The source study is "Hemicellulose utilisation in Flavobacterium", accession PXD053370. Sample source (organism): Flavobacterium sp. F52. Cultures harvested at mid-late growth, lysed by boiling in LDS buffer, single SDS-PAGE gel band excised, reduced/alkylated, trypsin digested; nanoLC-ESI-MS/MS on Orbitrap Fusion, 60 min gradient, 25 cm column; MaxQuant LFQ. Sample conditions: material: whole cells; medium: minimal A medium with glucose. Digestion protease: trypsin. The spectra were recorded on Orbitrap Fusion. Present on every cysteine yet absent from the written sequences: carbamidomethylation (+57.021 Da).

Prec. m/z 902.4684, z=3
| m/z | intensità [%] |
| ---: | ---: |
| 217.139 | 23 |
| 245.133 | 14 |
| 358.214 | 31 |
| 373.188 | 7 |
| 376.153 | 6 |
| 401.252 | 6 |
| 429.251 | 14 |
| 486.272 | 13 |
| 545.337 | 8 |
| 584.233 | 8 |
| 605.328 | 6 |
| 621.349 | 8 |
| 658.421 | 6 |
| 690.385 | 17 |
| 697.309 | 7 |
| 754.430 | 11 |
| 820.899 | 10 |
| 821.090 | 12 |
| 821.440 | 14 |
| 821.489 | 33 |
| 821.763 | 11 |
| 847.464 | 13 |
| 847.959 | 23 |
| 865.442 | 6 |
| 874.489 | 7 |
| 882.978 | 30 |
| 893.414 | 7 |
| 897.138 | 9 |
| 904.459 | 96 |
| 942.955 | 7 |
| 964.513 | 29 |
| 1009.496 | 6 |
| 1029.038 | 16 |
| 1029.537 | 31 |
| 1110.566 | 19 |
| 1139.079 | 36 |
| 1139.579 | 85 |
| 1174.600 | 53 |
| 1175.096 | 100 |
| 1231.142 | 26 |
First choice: MIIAGYEYAGEKPFTNVYLTGLVR
ID confidence: 0.85
Next best: MIIAGYEYADAKPFTNVYLTGLVR (0.15)
The evidence is split between these peptides.
PTMs: none | Chemical formula: C126H193N29O35S | Theoretical neutral mass: 2704.3935 Da | Explained intensity: 76% | Bonds covered: 14 of 23 | Source protein: Valine--tRNA ligase (valS, A0ABY0LK56) | Position in protein: 506-529 | Order taken from the database: M1-I2, G10-E11, P13-N16, T20-R24
Peak annotations under the best match: 1175.096 is y21^2+i, 1139.579 is y20^2+i, 1174.600 is y21^2, 1139.079 is y20^2, 821.489 is y7, 358.214 is b3, 1029.537 is y18^2+i, 882.978 is y16^2, 964.513 is y17^2, 1231.142 is y22^2, 847.959 is y15^2+i, 217.139 is a2, 1110.566 is y19^2, 690.385 is y12^2, 1029.038 is y18^2, 245.133 is b2, 429.251 is b4, 486.272 is b5, 847.464 is y15^2, 821.090 is y22^3, 754.430 is y13^2, 545.337 is y5, 893.414 is b16^2, 942.955 is b17^2, 658.421 is y6